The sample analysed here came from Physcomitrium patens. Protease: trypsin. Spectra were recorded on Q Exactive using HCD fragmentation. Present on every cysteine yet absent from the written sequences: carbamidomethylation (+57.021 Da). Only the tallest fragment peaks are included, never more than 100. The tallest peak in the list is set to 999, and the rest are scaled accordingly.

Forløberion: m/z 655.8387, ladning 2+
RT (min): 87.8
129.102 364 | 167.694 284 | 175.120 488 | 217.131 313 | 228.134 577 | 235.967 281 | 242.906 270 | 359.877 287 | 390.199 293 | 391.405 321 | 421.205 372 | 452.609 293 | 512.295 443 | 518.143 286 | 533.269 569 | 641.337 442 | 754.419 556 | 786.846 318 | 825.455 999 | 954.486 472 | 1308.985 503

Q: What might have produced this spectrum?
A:
* AGVEEAIETVHR (99%)

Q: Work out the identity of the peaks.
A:
y7	825.455
b3	228.134
y9-H2O²⁺	533.269
y6	754.419
y1	175.120
y8	954.486
y4	512.295
y5	641.337

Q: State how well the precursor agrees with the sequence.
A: The computed m/z is 655.8386; the error is therefore +0.2 ppm.